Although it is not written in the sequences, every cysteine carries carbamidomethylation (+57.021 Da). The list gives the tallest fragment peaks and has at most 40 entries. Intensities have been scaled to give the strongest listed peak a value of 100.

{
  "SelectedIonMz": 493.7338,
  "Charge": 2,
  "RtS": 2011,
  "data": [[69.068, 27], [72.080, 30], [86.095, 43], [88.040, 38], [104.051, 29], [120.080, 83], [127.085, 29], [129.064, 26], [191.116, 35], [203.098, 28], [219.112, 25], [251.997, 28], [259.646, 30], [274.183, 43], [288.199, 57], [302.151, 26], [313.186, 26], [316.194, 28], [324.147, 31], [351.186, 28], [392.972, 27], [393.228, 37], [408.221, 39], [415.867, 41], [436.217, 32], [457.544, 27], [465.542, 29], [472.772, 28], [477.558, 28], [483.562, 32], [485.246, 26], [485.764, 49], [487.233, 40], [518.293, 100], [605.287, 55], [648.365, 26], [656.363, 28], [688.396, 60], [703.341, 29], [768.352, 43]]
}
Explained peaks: 72.080 is immonium V | 88.040 is immonium D | 120.080 is immonium F | 191.116 is a2 | 219.112 is b2 | 274.183 is y2 | 605.287 is y5 | 768.352 is y6
Best candidate: FAYSEDVR
How sure: 90%
Alternatives: none
Modified residues: none
Formula: C44H63N11O15
Error: +2.6 ppm
Intensity explained: 24%
Bond coverage: 3 of 7
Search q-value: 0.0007

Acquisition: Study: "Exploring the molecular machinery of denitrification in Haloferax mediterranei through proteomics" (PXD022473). The sample under study is from Haloferax mediterranei ATCC 33500. Sample details: strain: R-4 (ATCC 33500); material: membrane fraction (detergent micelles); genotype: wild type; treatment: anaerobic with 50 mM nitrate (denitrifying); time: 6 days anaerobic incubation; medium: 20% salt water with 0.5% yeast extract; extract: Triton X-100 solubilised membrane proteins; method: reversed-phase peptide LC, positive ESI QTOF, Auto MS/MS. Digest: trypsin. Fragmentation mode: CID.